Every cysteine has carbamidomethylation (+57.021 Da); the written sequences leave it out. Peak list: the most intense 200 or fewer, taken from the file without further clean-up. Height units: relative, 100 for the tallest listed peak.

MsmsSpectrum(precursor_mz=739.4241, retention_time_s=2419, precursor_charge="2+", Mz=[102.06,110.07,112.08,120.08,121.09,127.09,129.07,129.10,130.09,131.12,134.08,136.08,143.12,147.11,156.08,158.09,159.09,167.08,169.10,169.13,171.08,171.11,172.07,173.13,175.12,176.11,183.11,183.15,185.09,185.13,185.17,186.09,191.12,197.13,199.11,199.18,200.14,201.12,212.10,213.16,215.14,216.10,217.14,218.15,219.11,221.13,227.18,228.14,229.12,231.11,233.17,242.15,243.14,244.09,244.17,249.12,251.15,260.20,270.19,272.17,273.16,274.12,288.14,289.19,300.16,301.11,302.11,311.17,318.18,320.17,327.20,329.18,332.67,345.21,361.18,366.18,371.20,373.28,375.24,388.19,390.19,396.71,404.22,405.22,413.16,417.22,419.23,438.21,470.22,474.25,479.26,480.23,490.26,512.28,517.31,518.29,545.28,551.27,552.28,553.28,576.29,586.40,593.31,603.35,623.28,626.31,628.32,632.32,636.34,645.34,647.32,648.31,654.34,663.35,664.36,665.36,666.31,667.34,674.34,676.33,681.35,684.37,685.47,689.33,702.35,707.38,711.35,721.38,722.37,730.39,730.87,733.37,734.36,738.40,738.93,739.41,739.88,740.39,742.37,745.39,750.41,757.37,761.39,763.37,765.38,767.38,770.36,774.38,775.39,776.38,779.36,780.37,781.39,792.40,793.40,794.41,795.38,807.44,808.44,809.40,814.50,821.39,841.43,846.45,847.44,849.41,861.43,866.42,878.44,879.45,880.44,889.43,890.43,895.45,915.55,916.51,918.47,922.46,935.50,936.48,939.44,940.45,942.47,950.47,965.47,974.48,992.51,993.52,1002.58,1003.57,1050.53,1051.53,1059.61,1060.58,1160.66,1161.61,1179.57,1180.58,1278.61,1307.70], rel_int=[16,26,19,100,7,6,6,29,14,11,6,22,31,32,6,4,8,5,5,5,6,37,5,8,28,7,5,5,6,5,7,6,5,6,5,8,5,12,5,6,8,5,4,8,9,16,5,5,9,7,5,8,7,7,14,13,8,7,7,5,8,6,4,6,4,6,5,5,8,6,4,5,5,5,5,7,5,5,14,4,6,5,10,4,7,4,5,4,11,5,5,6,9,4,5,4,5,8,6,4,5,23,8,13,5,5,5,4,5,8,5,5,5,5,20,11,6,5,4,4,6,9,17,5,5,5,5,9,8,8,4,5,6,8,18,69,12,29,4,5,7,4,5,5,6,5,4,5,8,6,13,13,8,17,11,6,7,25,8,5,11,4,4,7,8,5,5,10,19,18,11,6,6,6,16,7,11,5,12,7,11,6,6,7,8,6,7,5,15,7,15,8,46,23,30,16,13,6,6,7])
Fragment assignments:
102.06 imm. E
120.08 imm. F
121.09 imm. F 13C
129.10 y(1)-H2O
130.09 y(1)-NH3
143.12 a(2)
147.11 y(1)
171.11 b(2)
260.20 y(2)
318.18 b(3)
327.20 int. GK(fo)L
373.28 y(3)
419.23 b(4)
545.28 b(6)-H2O
586.40 y(5)
685.47 y(6)
814.50 y(7)
915.55 y(8)
1002.58 y(9)
1059.61 y(10)
1160.66 y(11)
1307.70 y(12)
Peptide call: VAFTGSTEVGK(fo)LIK - strong
PTMs: formylation on K11
Mass error: +10.0 ppm
Explained intensity: 24%
Backbone bonds with an ion: 11 of 13
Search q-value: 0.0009
Neutral mass: 1476.834 Da
Order not fixed by the main ion series: V1-A2, G10-K11

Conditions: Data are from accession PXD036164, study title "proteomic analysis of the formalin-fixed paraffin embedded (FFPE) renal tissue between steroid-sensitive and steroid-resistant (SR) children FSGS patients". Sample source (organism): Homo sapiens. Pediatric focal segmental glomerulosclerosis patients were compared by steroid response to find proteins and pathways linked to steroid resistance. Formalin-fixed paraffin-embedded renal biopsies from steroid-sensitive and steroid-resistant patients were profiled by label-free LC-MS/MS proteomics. Digested with trypsin. The spectra come from Q Exactive HF, and fragmentation was by HCD.